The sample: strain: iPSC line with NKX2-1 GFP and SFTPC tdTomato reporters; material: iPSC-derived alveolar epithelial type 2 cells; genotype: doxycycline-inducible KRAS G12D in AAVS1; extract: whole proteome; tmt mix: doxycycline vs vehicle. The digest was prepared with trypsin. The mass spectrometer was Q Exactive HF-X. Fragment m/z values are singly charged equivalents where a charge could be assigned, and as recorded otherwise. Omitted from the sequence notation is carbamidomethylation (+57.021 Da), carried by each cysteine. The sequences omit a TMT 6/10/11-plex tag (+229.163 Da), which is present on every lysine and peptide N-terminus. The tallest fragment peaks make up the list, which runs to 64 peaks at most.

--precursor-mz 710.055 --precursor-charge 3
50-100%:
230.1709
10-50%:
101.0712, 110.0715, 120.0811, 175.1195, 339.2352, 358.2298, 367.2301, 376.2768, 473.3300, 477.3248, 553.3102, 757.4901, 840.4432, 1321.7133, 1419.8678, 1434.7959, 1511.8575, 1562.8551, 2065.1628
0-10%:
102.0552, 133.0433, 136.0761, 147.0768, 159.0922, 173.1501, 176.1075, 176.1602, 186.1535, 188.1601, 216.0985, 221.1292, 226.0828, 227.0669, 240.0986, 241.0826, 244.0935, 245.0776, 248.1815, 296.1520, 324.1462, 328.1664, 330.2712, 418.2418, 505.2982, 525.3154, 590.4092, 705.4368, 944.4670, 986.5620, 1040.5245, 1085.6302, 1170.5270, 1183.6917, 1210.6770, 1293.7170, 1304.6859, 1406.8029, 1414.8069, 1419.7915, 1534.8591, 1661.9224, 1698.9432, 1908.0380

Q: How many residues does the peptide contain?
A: Residue count: 14.

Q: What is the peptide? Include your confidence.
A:
1. HWPFM[Oxidation]VVNDAGRPK, probability 0.99

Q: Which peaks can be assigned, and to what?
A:
110.0715  imm. H
120.0811  imm. F
159.0922  imm. W
230.1709  whole tag
244.0935  DAG internal
339.2352  a_1
367.2301  b_1
376.2768  y_1
473.3300  y_2
525.3154  a_2
553.3102  b_2
757.4901  y_5
944.4670  b_5
986.5620  y_7
1085.6302  y_8
1414.8069  y_11-CH4SO
1511.8575  y_12-CH4SO

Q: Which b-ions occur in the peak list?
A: b1, b2 and b5.